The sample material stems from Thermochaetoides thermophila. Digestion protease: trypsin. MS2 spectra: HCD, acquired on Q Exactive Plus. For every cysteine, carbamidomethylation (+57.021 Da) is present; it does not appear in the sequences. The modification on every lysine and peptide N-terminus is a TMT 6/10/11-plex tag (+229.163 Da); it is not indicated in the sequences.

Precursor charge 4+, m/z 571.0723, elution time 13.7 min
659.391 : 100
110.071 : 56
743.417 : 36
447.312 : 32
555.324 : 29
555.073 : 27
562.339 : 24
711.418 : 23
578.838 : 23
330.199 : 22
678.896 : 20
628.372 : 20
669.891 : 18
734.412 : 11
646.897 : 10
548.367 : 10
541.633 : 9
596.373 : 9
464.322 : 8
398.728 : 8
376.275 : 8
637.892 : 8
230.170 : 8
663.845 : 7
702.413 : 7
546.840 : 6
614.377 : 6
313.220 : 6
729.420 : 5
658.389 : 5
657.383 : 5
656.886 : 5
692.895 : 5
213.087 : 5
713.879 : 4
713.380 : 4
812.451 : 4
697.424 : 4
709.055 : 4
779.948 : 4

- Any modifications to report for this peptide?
  Yes, list oxidation on M3.

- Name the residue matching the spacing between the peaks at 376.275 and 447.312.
  The peaks are 71.037 apart, matching alanine (A) with residue mass 71.037.

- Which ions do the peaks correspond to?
  376.275 y1 +K, 447.312 y2 +A, 562.339 y3 +D, 659.391 y4 +P, 330.199 y4^2, 398.728 y5^2 +H, 663.845 y11^2, 713.380 y12^2 +V, 578.838 b9^2, 628.372 b10^2 +V, 678.896 b11^2 +T, 743.417 b12^2 +E, 541.633 b13^3 +H, 669.891 b11-18^2, 734.412 b12-18^2, 555.073 p-64^4, 213.087 internal-PD, 110.071 immonium H, 230.170 cleaved tag, 555.324 p-64^4 13C, 713.879 y12^2 13C

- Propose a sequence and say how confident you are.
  {"RPM(+15.99)IIVGSGVTEHPDAK": "firm, 99%"}

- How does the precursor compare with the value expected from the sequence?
  The error is -2.8 ppm relative to the theoretical m/z of 571.0739.

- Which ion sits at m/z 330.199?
  m/z 330.199 corresponds to y4^2, i.e. the last 4 residues (PDAK), charge 2+.

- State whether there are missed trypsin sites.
  No site was missed.

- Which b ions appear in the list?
  b9, b10, b11, b12 and b13.